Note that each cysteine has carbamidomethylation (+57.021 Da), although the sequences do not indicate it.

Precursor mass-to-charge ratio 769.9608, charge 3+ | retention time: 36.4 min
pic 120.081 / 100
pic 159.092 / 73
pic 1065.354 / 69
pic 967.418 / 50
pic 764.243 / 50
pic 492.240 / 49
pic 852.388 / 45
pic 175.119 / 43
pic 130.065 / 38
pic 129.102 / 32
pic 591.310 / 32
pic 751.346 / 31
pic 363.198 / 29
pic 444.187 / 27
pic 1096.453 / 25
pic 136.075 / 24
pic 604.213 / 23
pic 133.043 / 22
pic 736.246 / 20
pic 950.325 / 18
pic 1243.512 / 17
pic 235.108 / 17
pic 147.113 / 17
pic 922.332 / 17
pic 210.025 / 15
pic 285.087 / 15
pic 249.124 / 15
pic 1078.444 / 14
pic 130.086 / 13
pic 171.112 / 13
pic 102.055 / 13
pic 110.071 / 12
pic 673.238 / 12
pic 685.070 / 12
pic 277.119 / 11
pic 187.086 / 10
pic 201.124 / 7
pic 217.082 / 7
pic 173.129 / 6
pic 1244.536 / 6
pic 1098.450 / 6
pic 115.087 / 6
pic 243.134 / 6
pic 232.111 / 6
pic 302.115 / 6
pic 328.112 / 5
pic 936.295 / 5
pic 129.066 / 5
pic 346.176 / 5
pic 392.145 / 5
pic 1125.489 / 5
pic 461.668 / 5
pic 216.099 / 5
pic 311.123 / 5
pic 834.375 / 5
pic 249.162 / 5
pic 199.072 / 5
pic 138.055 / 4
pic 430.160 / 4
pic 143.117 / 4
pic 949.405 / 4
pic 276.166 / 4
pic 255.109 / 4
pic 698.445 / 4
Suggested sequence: DRGDCCWDFEDTCVESTR
Certainty: near certain, 99%
Mods: only the fixed ones | Source protein: Ectonucleotide pyrophosphatase/phosphodiesterase family member 3 (ENPP3, O14638) | Protein positions: 77-94 | Residues the ladder does not order: D1-D4
Identified fragments: y1 175.12; y2 276.17; y3 363.20; y4 492.24; y5 591.31; y6 751.35; y7 852.39; y8 967.42; y9 1096.45; y10 1243.51; b4 444.19; b5 604.21; b6 764.24; b7 950.33; b8 1065.35; y3-NH3 346.18; y7-H2O 834.38; y8-H2O 949.41; y9-H2O 1078.44; b2-NH3 255.11; a6 736.25; a7 922.33; internal DT-H2O 199.07; internal DT 217.08; internal FE-CO 249.12; internal FE 277.12; internal WD 302.12; internal DFE 392.15; immonium E 102.06; immonium F 120.08; immonium C(cam) 133.04; immonium W 159.09

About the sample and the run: Taxonomy: Homo sapiens. The sample: material: ejaculated spermatozoa. Proteins were subjected to digestion with trypsin. Method used for fragmentation: HCD.